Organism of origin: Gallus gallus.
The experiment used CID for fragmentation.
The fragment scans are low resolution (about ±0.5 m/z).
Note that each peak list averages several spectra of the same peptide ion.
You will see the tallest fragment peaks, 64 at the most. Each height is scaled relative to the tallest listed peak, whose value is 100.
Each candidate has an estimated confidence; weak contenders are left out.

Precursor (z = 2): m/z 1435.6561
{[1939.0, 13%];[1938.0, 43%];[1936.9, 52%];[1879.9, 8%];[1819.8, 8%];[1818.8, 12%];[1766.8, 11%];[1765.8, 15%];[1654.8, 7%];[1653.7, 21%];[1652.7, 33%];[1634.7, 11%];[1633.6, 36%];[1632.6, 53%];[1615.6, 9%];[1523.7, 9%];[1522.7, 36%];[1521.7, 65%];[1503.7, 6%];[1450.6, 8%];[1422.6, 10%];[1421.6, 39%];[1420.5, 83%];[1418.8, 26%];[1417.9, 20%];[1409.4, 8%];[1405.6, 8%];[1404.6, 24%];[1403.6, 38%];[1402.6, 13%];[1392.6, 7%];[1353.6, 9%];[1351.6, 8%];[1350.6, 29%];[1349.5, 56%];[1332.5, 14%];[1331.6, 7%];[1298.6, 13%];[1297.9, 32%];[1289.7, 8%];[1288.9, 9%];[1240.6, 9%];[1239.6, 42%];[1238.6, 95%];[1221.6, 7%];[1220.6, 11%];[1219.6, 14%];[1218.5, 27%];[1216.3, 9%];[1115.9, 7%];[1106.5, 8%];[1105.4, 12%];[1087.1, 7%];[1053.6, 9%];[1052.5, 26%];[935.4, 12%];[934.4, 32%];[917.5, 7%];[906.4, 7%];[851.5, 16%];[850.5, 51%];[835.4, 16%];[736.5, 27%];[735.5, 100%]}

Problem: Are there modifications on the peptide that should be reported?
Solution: No modifications to list.

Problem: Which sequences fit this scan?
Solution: FEYSNGHVGNLMAPDSVSDDGLNIYR
Posterior probability: 99%

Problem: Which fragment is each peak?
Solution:
y6 735.5
y7 +D 850.5
y9 +SD 1052.5
y11 +SV 1238.6
y12 +D 1353.6
y13 +P 1450.6
y14 +A 1521.7
y15 +M 1652.7
y16 +L 1765.8
y17 +N 1879.9
y18 +G 1936.9
y20²⁺ +HV 1087.1
y23²⁺ +SNG 1216.3
y24²⁺ +Y 1297.9
b7 835.4
b8 +V 934.4
b10 +GN 1105.4
b11 +L 1218.5
b12 +M 1349.5
b13 +A 1420.5
b15 +PD 1632.6
b17 +SV 1818.8
y14-H2O 1503.7
b8-NH3 917.5
b12-H2O 1331.6
b12-NH3 1332.5
b13-H2O 1402.6
b13-NH3 1403.6
b15-NH3 1615.6
a8 906.4
a13 1392.6
y6 13C 736.5
y7 13C 851.5
b8 13C 935.4
y9 13C 1053.6
b10 13C 1106.5
b11 13C 1219.6
y11 13C 1239.6
b12 13C 1350.6
b13-NH3 13C 1404.6
b13 13C 1421.6
y14 13C 1522.7
b15 13C 1633.6
y15 13C 1653.7
y16 13C 1766.8
b17 13C 1819.8
y18 13C 1938.0

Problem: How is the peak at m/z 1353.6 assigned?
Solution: Ion y12 is the peak at m/z 1353.6: the last 12 residues (DSVSDDGLNIYR), charge 1+.